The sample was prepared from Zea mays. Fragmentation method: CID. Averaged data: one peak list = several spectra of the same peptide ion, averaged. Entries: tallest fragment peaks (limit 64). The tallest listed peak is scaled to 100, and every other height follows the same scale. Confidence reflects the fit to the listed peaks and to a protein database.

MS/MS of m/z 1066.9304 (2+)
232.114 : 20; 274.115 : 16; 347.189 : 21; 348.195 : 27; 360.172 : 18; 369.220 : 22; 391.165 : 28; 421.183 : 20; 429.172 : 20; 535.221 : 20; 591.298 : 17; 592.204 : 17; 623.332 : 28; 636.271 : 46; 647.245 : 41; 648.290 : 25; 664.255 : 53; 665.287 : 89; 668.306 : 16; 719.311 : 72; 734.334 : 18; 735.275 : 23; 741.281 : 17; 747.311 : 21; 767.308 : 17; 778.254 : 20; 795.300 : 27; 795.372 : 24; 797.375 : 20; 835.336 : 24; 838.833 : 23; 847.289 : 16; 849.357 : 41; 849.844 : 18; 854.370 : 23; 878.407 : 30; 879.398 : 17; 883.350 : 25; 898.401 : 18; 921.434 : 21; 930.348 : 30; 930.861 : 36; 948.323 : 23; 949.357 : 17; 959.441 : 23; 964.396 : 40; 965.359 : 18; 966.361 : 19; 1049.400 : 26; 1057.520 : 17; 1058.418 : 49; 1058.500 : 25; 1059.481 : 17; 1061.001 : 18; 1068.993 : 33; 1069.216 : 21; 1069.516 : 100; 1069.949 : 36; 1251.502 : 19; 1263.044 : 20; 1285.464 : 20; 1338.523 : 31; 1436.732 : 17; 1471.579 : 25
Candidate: SWFNEMSTGEDGQDAMEAK
Confidence: 0.99
Calculated mass: 2131.8463 Da | Bond coverage: 9 of 18
Matched peaks:
232.114 : 20 none; 274.115 : 16 b2; 347.189 : 21 y3; 348.195 : 27 none; 360.172 : 18 none; 369.220 : 22 none; 391.165 : 28 none; 421.183 : 20 b3; 429.172 : 20 none; 535.221 : 20 b4; 591.298 : 17 none; 592.204 : 17 none; 623.332 : 28 none; 636.271 : 46 a5; 647.245 : 41 b5-NH3; 648.290 : 25 none; 664.255 : 53 b5; 665.287 : 89 none; 668.306 : 16 none; 719.311 : 72 none; 734.334 : 18 none; 735.275 : 23 y14++; 741.281 : 17 none; 747.311 : 21 none; 767.308 : 17 a6; 778.254 : 20 b6-NH3; 795.300 : 27 b6; 795.372 : 24 none; 797.375 : 20 none; 835.336 : 24 none; 838.833 : 23 none; 847.289 : 16 none; 849.357 : 41 y8; 849.844 : 18 none; 854.370 : 23 none; 878.407 : 30 none; 879.398 : 17 none; 883.350 : 25 none; 898.401 : 18 none; 921.434 : 21 none; 930.348 : 30 y17++; 930.861 : 36 y17++ isotope; 948.323 : 23 none; 949.357 : 17 none; 959.441 : 23 none; 964.396 : 40 y9; 965.359 : 18 b8-H2O; 966.361 : 19 b8-NH3; 1049.400 : 26 none; 1057.520 : 17 none; 1058.418 : 49 parent-NH3++; 1058.500 : 25 none; 1059.481 : 17 none; 1061.001 : 18 none; 1068.993 : 33 none; 1069.216 : 21 none; 1069.516 : 100 none; 1069.949 : 36 none; 1251.502 : 19 y12; 1263.044 : 20 none; 1285.464 : 20 none; 1338.523 : 31 y13; 1436.732 : 17 none; 1471.579 : 25 none